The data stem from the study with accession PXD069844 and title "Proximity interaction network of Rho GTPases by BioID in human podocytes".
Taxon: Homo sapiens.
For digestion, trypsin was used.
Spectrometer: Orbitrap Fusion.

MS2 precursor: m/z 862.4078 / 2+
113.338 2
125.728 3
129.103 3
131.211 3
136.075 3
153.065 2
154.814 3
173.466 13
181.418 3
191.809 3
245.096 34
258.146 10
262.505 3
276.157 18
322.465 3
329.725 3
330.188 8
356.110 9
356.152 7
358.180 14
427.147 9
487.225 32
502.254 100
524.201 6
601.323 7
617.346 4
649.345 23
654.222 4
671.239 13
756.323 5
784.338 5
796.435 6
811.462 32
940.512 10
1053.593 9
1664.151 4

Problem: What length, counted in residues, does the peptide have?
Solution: A total of 15 residues.

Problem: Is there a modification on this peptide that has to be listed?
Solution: Yes, the peptide carries cyclisation to pyroglutamate on the N-terminus and oxidation on M6.

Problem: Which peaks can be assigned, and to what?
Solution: 129.103 y1-H2O, 245.096 internal PM[+15.9949], 258.146 y2-H2O, 276.157 y2, 356.110 b3, 358.180 internal PM[+15.9949]I, 427.147 b4, 487.225 internal PM[+15.9949]IE, 502.254 y4, 524.201 b5, 601.323 y5, 617.346 y11-CH4SO^2+, 649.345 y11^2+, 654.222 b6-NH3, 671.239 b6, 811.462 y7, 940.512 y8, 1053.593 y9

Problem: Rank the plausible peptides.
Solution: [-17.0265]-QEDAPM[+15.9949]IEPLVPEEK (confidence 99%)

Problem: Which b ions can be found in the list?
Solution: b3, b4, b5 and b6.

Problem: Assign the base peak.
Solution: m/z 502.254 = y4; the last 4 residues (PEEK), charge 1+.

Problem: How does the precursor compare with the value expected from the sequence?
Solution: Compared with the calculated m/z (862.4084), the error amounts to -0.7 ppm.